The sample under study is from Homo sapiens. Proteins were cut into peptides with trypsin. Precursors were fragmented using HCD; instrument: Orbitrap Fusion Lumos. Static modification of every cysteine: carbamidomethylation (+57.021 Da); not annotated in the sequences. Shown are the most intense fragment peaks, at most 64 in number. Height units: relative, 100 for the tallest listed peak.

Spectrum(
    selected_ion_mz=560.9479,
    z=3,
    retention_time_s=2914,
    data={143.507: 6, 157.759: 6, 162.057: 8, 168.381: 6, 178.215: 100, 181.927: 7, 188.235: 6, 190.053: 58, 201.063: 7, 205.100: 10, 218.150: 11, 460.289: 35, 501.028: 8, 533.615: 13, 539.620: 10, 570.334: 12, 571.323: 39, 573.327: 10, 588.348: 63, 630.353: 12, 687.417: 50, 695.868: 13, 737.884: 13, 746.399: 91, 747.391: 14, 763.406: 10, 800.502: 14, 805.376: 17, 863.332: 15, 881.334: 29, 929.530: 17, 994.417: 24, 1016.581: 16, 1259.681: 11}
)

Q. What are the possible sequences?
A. [Acetyl]-M[Oxidation]TMDKSELVQK[GG]AK
P(correct): 0.98

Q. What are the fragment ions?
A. 162.06 -> a1 | 190.05 -> b1 | 218.15 -> y2 | 460.29 -> y3 | 570.33 -> y4-H2O | 571.32 -> y4-NH3 | 588.35 -> y4 | 630.35 -> y10++ | 687.42 -> y5 | 695.87 -> y11++ | 737.88 -> y12-NH3++ | 746.40 -> y12++ | 800.50 -> y6 | 863.33 -> b7-H2O | 881.33 -> b7 | 929.53 -> y7 | 994.42 -> b8 | 1016.58 -> y8 | 1259.68 -> y10